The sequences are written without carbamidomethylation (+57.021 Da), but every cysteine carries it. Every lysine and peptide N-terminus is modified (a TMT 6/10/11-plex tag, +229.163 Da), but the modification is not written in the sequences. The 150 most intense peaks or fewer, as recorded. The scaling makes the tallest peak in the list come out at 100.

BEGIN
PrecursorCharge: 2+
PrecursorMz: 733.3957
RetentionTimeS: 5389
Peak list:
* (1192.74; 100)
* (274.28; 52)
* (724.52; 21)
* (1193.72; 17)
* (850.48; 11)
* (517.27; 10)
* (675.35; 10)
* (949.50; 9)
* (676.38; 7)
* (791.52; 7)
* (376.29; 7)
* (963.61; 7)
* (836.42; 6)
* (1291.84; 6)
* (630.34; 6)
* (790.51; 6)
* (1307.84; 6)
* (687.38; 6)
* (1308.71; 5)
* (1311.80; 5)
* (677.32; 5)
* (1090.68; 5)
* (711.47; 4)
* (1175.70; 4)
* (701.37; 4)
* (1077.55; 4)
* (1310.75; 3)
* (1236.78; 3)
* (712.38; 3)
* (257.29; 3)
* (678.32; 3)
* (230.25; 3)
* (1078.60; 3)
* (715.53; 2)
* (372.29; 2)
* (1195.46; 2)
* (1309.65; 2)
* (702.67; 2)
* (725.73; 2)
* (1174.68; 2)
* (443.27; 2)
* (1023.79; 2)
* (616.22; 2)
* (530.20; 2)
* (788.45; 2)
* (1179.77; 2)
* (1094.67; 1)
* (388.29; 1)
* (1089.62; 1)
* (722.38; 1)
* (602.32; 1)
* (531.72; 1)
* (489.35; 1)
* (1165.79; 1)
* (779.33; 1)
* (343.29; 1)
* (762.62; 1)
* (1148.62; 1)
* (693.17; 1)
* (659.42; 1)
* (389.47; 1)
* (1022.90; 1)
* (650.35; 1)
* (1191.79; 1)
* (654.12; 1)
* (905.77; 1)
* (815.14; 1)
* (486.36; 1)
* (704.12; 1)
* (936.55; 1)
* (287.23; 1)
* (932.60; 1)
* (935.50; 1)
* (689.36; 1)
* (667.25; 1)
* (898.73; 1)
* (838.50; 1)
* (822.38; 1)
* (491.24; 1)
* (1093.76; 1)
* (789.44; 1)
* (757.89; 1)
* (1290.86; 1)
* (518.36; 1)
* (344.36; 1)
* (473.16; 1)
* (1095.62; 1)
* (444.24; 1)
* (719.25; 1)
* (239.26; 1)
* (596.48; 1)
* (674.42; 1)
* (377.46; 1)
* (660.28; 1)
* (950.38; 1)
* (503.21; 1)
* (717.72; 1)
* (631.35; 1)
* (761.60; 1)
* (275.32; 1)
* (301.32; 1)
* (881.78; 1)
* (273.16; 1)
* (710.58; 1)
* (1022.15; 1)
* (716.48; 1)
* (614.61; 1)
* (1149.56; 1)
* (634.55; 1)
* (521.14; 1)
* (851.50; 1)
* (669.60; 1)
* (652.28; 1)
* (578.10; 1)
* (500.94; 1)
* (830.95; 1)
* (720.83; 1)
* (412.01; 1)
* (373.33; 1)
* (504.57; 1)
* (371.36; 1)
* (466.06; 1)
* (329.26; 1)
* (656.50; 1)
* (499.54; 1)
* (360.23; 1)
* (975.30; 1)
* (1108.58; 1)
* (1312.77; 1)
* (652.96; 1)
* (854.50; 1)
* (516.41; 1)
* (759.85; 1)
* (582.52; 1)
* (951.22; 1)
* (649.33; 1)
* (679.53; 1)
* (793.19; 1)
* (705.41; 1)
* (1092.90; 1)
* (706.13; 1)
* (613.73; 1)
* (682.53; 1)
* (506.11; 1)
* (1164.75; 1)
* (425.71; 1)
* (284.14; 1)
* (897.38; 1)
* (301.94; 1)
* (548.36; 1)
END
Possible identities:
1) GTELGYLNDVR (99%)
Modifications: only the fixed ones | Elemental formula: C61[13C]4H105N16[15N]O21 | Theoretical neutral mass: 1464.7775 Da | Mass error: -0.5 ppm | From protein: Uncharacterized protein (PAPYR_4331, A0ABQ8US89) | Residues: 77-87 | Observed mass: 1464.777 Da | Stretches of unproven order: G1-E3
Fragment ions:
257.29	y2-NH3
274.28	y2
372.29	y3-NH3
373.33	y3-NH3 iso1
517.27	b3
518.36	b3 iso1
630.34	b4
631.35	b4 iso1
687.38	b5
724.52	parent-H2O^2
836.42	y7
850.48	b6
851.50	b6 iso1
949.50	y8
950.38	y8 iso1
963.61	b7
1077.55	b8
1175.70	b9-NH3
1192.74	b9
1193.72	b9 iso1
1291.84	b10

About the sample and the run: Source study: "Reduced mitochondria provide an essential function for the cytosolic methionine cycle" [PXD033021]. Species: Paratrimastix pyriformis. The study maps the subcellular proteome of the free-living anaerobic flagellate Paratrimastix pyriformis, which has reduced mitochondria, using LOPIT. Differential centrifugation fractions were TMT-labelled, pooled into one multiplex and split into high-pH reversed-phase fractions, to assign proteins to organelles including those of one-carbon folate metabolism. Sample details: material: cells; tmt channels: differential centrifugation subcellular fractions (LOPIT). Proteolysis was carried out with trypsin. MS instrument: Orbitrap Fusion | fragmentation: CID. Fragment masses are of low resolution, good to about 0.5 m/z.